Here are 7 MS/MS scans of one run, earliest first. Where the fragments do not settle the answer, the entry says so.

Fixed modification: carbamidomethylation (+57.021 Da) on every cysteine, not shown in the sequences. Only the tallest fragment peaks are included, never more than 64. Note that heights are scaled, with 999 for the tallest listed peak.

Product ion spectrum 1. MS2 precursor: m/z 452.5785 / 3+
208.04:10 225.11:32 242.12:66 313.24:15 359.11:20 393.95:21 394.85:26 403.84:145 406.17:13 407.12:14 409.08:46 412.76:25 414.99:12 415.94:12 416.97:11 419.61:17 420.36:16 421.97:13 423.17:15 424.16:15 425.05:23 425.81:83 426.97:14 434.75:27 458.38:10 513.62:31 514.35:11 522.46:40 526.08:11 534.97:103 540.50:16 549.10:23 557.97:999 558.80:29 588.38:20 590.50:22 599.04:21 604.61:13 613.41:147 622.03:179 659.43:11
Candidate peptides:
* IQAQQQATKPS[Formyl]K (prob. 80%)
* IQAQQQAT[Formyl]KPSK (prob. 10%)
Matched peaks, assuming the first: 522.46: y9++, 557.97: y10++, 622.03: y11++, 242.12: b2, 225.11: b2-NH3

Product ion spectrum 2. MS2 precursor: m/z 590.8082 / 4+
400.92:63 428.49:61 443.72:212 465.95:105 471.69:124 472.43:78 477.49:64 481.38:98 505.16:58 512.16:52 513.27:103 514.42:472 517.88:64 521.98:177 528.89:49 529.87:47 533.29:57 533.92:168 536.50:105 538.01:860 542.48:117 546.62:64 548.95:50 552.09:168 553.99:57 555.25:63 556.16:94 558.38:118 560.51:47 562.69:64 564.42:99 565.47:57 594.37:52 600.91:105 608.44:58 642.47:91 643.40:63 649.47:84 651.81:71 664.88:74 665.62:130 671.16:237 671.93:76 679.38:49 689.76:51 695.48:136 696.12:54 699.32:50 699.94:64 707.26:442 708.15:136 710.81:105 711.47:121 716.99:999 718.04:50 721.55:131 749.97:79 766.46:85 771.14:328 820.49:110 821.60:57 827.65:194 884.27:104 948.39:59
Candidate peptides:
* LVHSRPLSQHQEQILQM[Oxidation]N[Deamidated]GK (prob. 90%)
Intensity explained: 37%
Backbone bonds with an ion: 5 of 19
Matched peaks: 707.26: y6, 820.49: y7, 948.39: y8, 716.99: y18+++, 642.47: b11++, 471.69: b12+++, 771.14: b13++, 514.42: b13+++, 827.65: b14++, 884.27: b15++ or y15++, 708.15: y6 iso1, 821.60: y7 iso1

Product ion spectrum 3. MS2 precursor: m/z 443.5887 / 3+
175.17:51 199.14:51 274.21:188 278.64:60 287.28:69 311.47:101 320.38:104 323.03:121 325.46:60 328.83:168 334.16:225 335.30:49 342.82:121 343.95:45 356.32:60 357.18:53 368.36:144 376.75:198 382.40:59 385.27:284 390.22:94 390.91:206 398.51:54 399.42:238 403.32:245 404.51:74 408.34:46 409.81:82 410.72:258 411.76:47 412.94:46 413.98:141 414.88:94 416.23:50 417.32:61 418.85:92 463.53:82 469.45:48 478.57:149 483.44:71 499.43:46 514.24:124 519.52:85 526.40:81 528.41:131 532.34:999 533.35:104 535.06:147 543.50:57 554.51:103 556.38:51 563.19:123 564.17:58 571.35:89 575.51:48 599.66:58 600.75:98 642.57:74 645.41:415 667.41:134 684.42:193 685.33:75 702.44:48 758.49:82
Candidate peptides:
* KKN[Deamidated]AQLLEEVR (prob. 70%)
* KKNAQ[Deamidated]LLEEVR (prob. 20%)
Matched peaks, assuming the first: 175.17: y1, 274.21: y2, 403.32: y3, 532.34: y4, 645.41: y5, 758.49: y6, 571.35: b5, 684.42: b6, 342.82: b6++, 399.42: b7++, 385.27: y3-H2O, 519.52: b9-H2O++, 404.51: y3 iso1, 533.35: y4 iso1, 685.33: b6 iso1

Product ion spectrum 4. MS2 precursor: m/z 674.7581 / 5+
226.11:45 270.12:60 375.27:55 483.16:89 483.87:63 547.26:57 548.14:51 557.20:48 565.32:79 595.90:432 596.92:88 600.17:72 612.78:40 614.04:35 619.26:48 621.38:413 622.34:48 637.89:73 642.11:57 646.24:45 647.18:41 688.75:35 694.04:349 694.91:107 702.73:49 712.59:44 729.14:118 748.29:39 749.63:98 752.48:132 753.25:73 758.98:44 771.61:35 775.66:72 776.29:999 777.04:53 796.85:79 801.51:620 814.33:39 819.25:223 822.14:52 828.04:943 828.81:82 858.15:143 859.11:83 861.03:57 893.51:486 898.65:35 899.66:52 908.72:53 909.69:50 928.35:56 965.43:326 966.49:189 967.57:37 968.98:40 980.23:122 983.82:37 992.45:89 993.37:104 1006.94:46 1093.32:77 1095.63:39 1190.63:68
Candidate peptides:
* PATPVVKPVPEAPKGGEAEEPVPKPYSQDLSR (prob. 99%)
Intensity explained: 43%
Backbone bonds with an ion: 10 of 31
Organism: Mus musculus
Matched peaks: 375.27: y3, 965.43: y8, 483.16: y8++, 1190.63: y10, 595.90: y10++, 694.04: y12++, 980.23: y18++, 729.14: y20+++, 752.48: y21+++, 893.51: y25+++, 270.12: b3, 565.32: b6, 992.45: b20++, 993.37: b29-H2O+++, 828.04: b17++ or y23+++, 966.49: y8 iso1

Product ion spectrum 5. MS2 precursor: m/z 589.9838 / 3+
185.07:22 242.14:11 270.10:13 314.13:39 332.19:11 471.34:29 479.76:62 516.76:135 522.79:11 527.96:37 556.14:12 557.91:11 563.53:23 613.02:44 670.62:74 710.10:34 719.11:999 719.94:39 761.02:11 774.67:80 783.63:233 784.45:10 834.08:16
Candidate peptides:
* TTEPN[Deamidated]GLILFSHGKPR (prob. 40%)
Matched peaks: 527.96: y9++, 613.02: y11++, 670.62: y12++, 719.11: y13++, 479.76: y13+++, 783.63: y14++, 332.19: b3, 710.10: y13-H2O++, 516.76: y14-H2O+++, 185.07: b2-H2O, 314.13: b3-H2O

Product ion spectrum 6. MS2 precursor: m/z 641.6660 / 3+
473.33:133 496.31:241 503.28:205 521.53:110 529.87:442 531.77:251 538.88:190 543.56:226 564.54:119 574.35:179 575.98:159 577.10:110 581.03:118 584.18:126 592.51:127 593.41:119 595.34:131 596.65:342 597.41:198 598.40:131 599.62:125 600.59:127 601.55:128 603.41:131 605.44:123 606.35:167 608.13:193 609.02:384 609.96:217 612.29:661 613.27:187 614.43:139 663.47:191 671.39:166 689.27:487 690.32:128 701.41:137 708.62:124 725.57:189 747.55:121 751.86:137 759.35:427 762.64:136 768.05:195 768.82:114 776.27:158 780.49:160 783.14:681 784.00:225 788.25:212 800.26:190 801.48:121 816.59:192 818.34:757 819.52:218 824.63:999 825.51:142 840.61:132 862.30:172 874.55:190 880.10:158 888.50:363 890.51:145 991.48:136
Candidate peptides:
* KQFVCINTLEDTQAVR at M+1 (prob. 99%)
Intensity explained: 29%
Backbone bonds with an ion: 9 of 15
Matched peaks: 473.33: y4, 574.35: y5, 689.27: y6, 818.34: y7, 503.28: b4, 776.27: b6, 890.51: b7, 991.48: b8, 496.31: b8++, 725.57: b12++, 874.55: b15++, 824.63: b14++ or y14-H2O++, 690.32: y6 iso1, 819.52: y7 iso1

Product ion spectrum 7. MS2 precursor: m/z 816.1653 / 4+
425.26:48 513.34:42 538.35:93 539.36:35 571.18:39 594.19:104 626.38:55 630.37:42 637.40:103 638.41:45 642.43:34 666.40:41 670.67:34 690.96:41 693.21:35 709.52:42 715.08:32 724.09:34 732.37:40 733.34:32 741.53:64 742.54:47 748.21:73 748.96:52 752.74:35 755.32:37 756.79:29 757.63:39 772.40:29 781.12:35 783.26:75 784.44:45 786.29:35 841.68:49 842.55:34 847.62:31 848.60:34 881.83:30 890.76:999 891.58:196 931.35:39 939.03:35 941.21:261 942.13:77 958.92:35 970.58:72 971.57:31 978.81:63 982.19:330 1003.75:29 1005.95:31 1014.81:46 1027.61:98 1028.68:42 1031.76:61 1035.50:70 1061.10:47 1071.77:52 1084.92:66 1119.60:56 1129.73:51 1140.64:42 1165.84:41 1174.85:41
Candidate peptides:
* VKGPIMSQYDNM[Oxidation]TPAVQEDLGGIYVIHLR at M+1 (prob. 90%)
* VKGPIM[Oxidation]SQYDNMTPAVQEDLGGIYVIHLR at M+1 (prob. 5%)
Intensity explained: 45%
Backbone bonds with an ion: 10 of 28
Organism: Mus musculus
Matched peaks, assuming the first: 425.26: y3, 538.35: y4, 637.40: y5, 970.58: y8, 1027.61: y9, 1140.64: y10, 890.76: y16++, 594.19: y16+++, 941.21: y17++, 626.38: b6, 1119.60: b10, 539.36: y4 iso1, 638.41: y5 iso1, 971.57: y8 iso1, 1028.68: y9 iso1

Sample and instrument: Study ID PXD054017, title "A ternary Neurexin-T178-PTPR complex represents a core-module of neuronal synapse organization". Species listed for the study: Mus musculus and Rattus norvegicus. Brain or neuron membrane fractions solubilized in CL-91, affinity-purified, run briefly on SDS-PAGE, lanes cut in two sections, in-gel trypsin digest; nanoLC C18, acetic acid/acetonitrile gradient, Orbitrap Elite (CID top10) or Q Exactive HF-X (HCD top25), positive mode. Recorded for this sample: material: brain membrane fraction; treatment: affinity purification with anti-NRX1A; method: Orbitrap Elite, CID top10. Peptides were generated by digestion with trypsin. The spectra were recorded with CID fragmentation. Fragment tolerance: 0.5 m/z.